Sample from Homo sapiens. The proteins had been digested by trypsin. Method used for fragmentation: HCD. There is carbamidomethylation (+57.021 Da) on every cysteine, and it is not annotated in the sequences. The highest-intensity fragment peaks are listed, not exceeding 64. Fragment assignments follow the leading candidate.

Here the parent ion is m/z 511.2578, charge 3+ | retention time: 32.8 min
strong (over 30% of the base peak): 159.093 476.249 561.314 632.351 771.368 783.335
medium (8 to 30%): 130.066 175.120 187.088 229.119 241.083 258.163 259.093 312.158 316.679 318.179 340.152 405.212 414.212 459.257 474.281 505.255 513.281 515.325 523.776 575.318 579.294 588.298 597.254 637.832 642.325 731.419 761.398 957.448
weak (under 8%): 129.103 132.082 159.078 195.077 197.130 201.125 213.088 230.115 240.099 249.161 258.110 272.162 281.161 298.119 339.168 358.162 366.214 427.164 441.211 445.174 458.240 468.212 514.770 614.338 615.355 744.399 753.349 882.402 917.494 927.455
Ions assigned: 175.120 [y1 +R]; 474.281 [y4 +GNK]; 561.314 [y5 +S]; 281.161 [y5²⁺]; 632.351 [y6 +A]; 316.679 [y6²⁺]; 731.419 [y7 +V]; 366.214 [y7²⁺]; 917.494 [y8 +W]; 459.257 [y8²⁺]; 523.776 [y9²⁺ +E]; 588.298 [y10²⁺ +E]; 637.832 [y11²⁺ +V]; 258.110 [b2 +QE]; 614.338 [y6-H2O]; 514.770 [y9-H2O²⁺]; 579.294 [y10-H2O²⁺]; 240.099 [b2-H2O]; 241.083 [b2-NH3]; 339.168 [b3-H2O]; 340.152 [b3-NH3]; 468.212 [b4-H2O]; 597.254 [b5-H2O]; 783.335 [b6-H2O]; 882.402 [b7-H2O]; 230.115 [a2]; 505.255 [p-H2O³⁺]; 159.078 [internal AS]; 201.125 [internal EV-CO]; 229.119 [internal EV]; 259.093 [internal EE]; 358.162 [internal EVE]; 427.164 [internal EEW-H2O]; 445.174 [internal EEW]; 159.093 [imm. W]
Candidates, best first:
- QEVEEWVASGNKR, very high
Modifications: none
Elemental formula: C65H102N20O23
Error: +5.8 ppm
Explained intensity: 56%
Cleavages seen: 9 of 12
Taxon: Homo sapiens
Precursor neutral mass: 1530.752 Da
Residues the ladder does not order: Q1-E2, G10-K12